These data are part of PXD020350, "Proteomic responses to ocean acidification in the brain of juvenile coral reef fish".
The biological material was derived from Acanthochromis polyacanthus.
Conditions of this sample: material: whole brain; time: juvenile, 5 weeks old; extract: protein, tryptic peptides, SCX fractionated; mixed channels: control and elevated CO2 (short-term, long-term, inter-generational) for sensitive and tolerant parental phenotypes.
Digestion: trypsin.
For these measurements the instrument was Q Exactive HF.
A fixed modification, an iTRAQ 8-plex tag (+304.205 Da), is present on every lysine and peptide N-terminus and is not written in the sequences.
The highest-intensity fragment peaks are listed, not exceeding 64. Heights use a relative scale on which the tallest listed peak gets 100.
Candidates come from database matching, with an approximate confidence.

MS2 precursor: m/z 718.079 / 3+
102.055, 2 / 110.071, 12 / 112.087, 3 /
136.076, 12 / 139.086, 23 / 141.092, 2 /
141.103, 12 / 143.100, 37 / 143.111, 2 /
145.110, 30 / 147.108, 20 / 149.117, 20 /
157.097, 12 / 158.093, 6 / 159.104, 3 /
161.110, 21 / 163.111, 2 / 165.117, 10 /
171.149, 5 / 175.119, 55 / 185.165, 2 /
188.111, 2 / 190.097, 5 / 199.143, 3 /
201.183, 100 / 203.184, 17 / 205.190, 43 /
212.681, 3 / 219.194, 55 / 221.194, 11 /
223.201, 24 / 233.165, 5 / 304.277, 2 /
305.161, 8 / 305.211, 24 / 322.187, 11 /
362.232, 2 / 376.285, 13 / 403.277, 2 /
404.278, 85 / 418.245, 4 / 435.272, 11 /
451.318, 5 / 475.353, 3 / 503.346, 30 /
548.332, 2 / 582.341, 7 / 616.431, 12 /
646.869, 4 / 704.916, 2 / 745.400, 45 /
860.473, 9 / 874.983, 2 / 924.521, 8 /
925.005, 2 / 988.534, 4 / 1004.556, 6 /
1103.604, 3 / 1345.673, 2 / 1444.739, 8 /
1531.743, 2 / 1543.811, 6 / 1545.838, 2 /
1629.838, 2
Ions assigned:
y_1 +R: 175.119
y_2 +F: 322.187
y_3 +L: 435.272
y_4 +F: 582.341
y_5 +Y: 745.400
y_7^2 +KD: 646.869
y_11^2: 874.983
b_1 +V: 404.278
b_2 +V: 503.346
b_3 +L: 616.431
y_1-NH3: 158.093
y_2-NH3: 305.161
y_3-NH3: 418.245
a_1: 376.285
a_2: 475.353
imm. E: 102.055
imm. R-NH3: 112.087
imm. Y: 136.076
tag ion: 305.211
Putative peptide: VVLEDKDYFLFR
Certainty: confident, 99%
Lower-ranked matches: none in contention
Mods: only the fixed ones
Formula: C88[13C]14H158N22[15N]2O26
Matched intensity: 38%
Observed mass: 2151.215 Da
Order not fixed by the main ion series: E4-D5, K6-D7